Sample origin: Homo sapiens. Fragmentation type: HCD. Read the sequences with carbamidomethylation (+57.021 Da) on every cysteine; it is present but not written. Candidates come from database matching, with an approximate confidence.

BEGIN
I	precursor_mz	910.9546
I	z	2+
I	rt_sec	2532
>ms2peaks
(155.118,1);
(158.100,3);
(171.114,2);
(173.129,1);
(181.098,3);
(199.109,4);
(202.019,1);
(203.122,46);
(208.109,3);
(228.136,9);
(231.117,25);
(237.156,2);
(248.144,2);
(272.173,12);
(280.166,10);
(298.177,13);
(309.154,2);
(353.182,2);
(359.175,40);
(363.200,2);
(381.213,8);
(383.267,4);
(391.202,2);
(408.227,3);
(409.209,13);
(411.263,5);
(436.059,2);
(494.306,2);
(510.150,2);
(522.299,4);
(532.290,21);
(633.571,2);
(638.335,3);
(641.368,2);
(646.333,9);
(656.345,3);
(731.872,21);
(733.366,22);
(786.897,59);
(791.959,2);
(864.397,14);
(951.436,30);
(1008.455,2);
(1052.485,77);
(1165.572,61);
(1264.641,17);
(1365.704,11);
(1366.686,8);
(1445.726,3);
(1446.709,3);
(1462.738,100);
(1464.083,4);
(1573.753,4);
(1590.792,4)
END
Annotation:
272.173	y2
532.290	y4
646.333	y5
733.366	y6
864.397	y7
951.436	y8
1052.485	y9
1165.572	y10
1264.641	y11
1462.738	y13
731.872	y13^2
1590.792	y14
231.117	b2
359.175	b3
656.345	b6
1445.726	y13-17
786.897	y14-18^2
638.335	b6-18
203.122	a2
171.114	internal PT-28
181.098	internal PT-18
199.109	internal PT
228.136	internal VQ
280.166	internal PTV-18
298.177	internal PTV
411.263	internal PTVI
Ranked matches:
- MVQPTVITSMSNPYPR (99%)
PTMs: none | Calculated monoisotopic mass: 1819.8961 Da | Mass error: -0.8 ppm | Intensity explained: 86% | Cleavages seen: 11 of 15 | Source protein: Fos-related antigen 2 (FOSL2, P15408) | Location: 63-78 | Organism: Homo sapiens | Neutral mass: 1819.895 Da | Residues whose order the peaks leave open: M1-V2, P4-T5, P13-Y14, P15-R16